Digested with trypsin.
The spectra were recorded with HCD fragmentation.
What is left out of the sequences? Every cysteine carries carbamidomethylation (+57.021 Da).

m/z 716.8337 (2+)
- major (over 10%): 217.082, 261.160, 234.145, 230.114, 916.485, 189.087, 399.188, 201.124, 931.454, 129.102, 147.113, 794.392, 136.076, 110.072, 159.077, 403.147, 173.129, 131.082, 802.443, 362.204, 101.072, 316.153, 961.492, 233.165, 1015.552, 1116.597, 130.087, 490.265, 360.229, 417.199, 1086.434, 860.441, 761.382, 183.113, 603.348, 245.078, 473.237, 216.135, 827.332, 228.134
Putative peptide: SAEDVHGMMQLSK
Est. probability: 99%
Elemental formula: C58H97N17O21S2 | Theoretical neutral mass: 1431.6486 Da | Error: +2.9 ppm | Explained intensity: 34% | Cleavages seen: 8 of 12 | Order not fixed by the main ion series: S1-A2, E3-D4, G7-M8, M9-Q10
Annotated peaks:
ion	m/z
immonium Q	101.072
immonium H	110.072
y1-H2O	129.102
y1-NH3	130.087
a2	131.082
y1	147.113
b2	159.077
y2-H2O	216.135
y2	234.145
b4	403.147
y7	794.392
b8	827.332
y8	931.454
b10	1086.434
Another precursor seems to contribute: SEVTVNAQLQQSK [z=2] - b2 217.082, b3 316.153, y3 362.204, b4 417.199, y4 490.265, y5 603.348, y7 802.443, y8 916.485, y9 1015.552, y10 1116.597